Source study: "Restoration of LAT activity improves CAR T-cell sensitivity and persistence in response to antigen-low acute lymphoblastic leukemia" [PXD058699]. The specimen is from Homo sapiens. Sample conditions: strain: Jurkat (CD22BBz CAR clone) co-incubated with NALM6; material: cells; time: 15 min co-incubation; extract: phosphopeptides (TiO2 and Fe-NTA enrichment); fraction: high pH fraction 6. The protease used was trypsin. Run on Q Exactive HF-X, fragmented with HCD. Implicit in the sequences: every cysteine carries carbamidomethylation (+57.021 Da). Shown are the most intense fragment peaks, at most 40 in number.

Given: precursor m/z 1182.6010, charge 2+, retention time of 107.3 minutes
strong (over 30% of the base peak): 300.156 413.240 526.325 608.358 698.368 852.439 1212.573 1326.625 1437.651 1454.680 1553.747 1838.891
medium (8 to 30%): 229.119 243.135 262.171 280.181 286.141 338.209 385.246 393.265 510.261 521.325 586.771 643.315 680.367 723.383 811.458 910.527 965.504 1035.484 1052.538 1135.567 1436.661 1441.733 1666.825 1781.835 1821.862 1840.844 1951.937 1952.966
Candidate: AVELLGDIVQNCSLEDSQIEK(+4.03), 99%
Chemical formula: C99H162[2H]4N26O38S
Theoretical neutral mass: 2363.1828 Da
Intensity explained: 85%
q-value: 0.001
Taxon: Homo sapiens
Measured neutral mass: 2363.187 Da
What each peak is: [(280.181, "y2"), (393.265, "y3"), (521.325, "y4"), (608.358, "y5"), (723.383, "y6"), (965.504, "y8"), (1052.538, "y9"), (1212.573, "y10"), (1326.625, "y11"), (1454.680, "y12"), (1553.747, "y13"), (1666.825, "y14"), (1781.835, "y15"), (1838.891, "y16"), (300.156, "b3"), (413.240, "b4"), (526.325, "b5"), (698.368, "b7"), (811.458, "b8"), (910.527, "b9"), (262.171, "y2-H2O"), (1436.661, "y12-H2O"), (1437.651, "y12-NH3"), (1821.862, "y16-NH3"), (680.367, "b7-H2O"), (385.246, "a4"), (229.119, "int VE"), (243.135, "int EL"), (286.141, "int LGD")]